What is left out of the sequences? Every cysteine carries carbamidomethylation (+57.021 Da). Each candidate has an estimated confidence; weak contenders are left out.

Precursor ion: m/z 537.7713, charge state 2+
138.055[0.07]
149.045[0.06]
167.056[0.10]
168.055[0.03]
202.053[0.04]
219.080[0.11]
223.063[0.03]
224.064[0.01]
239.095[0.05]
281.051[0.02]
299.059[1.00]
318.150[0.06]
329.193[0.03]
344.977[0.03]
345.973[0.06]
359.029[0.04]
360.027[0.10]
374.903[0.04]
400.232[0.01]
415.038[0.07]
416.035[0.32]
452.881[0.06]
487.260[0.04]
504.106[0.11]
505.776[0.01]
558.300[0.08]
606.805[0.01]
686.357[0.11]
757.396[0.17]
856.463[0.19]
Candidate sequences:
- AM[Oxidation]VAQASAPGR [firm, 99%]
Modifications: oxidation on M2 | Formula: C43H75N15O15S | Monoisotopic mass: 1073.5288 Da | Precursor error: -0.7 ppm | Matched intensity: 26% | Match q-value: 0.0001 | Order not shown by the fragments: A1-M2, P9-R11
Annotation: 329.193 [y3]; 400.232 [y4]; 487.260 [y5]; 558.300 [y6]; 686.357 [y7]; 757.396 [y8]; 856.463 [y9]; 219.080 [b2]; 318.150 [b3]; 505.776 [precursor-CH4SO(2+)]

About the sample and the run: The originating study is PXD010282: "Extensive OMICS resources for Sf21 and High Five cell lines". Species in the dataset: Spodoptera frugiperda and Trichoplusia ni. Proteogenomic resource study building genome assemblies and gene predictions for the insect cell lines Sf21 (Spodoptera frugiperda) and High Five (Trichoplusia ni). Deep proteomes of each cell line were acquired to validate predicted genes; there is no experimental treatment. Experimental condition: strain: High Five; material: cells; extract: tryptic peptides, high pH reversed-phase prefractionated; method: MaxQuant Andromeda peak list, HCD FTMS. Proteins were digested with trypsin. Multiply charged fragments may be listed at their singly charged m/z, since the data were charge-deconvoluted.